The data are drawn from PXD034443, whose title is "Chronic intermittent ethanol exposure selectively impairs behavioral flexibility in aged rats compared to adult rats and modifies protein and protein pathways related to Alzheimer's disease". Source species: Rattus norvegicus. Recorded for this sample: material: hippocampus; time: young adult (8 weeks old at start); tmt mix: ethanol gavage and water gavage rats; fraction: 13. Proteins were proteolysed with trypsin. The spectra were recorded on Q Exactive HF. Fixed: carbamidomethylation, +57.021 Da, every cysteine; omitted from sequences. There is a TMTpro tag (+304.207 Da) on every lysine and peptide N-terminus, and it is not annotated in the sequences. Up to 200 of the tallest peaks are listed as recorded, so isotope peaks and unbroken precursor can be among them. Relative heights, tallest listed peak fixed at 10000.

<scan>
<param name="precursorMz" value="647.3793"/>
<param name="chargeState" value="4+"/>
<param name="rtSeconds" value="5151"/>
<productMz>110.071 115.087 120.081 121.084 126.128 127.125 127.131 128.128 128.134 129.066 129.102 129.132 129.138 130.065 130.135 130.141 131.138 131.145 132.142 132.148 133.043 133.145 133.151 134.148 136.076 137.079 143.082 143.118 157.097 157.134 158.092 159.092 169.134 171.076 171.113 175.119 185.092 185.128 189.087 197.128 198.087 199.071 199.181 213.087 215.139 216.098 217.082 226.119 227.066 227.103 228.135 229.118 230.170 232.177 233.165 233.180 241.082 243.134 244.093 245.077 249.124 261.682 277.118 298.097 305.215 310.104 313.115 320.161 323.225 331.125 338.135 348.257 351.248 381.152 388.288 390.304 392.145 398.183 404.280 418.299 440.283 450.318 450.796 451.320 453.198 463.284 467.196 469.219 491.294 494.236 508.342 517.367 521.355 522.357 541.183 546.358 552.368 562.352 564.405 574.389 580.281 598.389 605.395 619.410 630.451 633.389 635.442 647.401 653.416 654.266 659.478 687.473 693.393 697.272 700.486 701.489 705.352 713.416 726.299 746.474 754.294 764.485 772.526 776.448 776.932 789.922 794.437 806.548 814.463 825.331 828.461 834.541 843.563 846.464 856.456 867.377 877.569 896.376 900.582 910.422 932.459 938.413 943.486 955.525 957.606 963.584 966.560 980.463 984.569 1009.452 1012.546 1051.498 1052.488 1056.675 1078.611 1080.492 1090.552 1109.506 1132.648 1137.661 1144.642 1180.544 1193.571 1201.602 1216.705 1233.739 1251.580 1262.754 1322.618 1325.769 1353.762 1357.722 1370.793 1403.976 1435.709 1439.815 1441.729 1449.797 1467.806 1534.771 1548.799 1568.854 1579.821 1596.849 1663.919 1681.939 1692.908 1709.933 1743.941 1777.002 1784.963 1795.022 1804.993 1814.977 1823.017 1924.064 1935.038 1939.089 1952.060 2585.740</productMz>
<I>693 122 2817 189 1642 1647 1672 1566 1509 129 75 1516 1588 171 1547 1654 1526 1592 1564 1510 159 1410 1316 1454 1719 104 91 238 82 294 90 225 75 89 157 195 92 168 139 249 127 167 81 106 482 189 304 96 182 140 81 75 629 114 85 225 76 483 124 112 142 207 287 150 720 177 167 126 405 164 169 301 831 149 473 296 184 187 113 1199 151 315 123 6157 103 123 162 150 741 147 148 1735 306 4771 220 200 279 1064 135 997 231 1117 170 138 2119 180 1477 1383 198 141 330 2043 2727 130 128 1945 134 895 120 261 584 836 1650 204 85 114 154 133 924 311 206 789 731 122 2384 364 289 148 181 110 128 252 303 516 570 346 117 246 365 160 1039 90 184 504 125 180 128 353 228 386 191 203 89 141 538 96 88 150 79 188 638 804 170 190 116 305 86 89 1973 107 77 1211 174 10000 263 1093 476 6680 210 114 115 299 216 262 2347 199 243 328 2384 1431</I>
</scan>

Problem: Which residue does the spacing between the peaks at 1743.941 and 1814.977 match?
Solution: Delta = 71.036; match: alanine (A) (residue mass 71.037).

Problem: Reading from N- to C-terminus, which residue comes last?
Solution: Residue: lysine (K).

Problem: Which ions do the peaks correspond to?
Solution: y1 +K at 451.320 | y2 +A at 522.357 | y2++ at 261.682 | y3 +L at 635.442 | y4 +E at 764.485 | y5 +L at 877.569 | y8 +NEL at 1233.739 | y9 +H at 1370.793 | y13 at 1743.941 | y14 +A at 1814.977 | b1 +I at 418.299 | b2 +V at 517.367 | b3 +L at 630.451 | b4 +A at 701.489 | b5 +A at 772.526 | b6 +A at 843.563 | b7 +G at 900.582 | b8 +G at 957.606 | b9 +V at 1056.675 | b10 +C at 1216.705 | b11 +H at 1353.762 | b12 +N at 1467.806 | b13 +E at 1596.849 | b14 +L at 1709.933 | b15 +L at 1823.017 | b16 +E at 1952.060 | y4-H2O at 746.474 | b12-H2O at 1449.797 | b13-NH3 at 1579.821 | b13-H2O++ at 789.922 | b14-NH3 at 1692.908 | b14-H2O++ at 846.464 | b15-H2O at 1804.993 | b16-NH3 at 1935.038 | a1 at 390.304 | a11 at 1325.769 | a12 at 1439.815 | a13 at 1568.854 | a14 at 1681.939 | a15 at 1795.022 | a16 at 1924.064 | int AA-CO at 115.087 | int AG at 129.066 | int GV-CO at 129.102 | int AA at 143.082 | int GV at 157.097 | int LA-CO at 157.134 | int LA at 185.128 | int EL-CO at 215.139 | int NE-CO at 216.098 | int EL at 243.134 | int NE at 244.093 | int CH at 298.097 | int HNE at 381.152 | int HNEL at 494.236 | int CHNE at 541.183 | imm H at 110.071 | imm C(cam) at 133.043 | whole tag at 305.215 | tag reporter at 126.128 | tag reporter at 127.125 | tag reporter at 127.131 | tag reporter at 128.128 | tag reporter at 128.134 | tag reporter at 129.132 | tag reporter at 129.138 | tag reporter at 130.135 | tag reporter at 130.141 | tag reporter at 131.138 | tag reporter at 131.145 | tag reporter at 132.142 | tag reporter at 132.148 | tag reporter at 133.145 | tag reporter at 133.151 | tag reporter at 134.148

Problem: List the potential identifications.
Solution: IVLAAAGGVCHNELLELAK (high, 99%)

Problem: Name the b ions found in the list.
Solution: b1, b2, b3, b4, b5, b6, b7, b8, b9, b10, b11, b12, b13, b14, b15 and b16.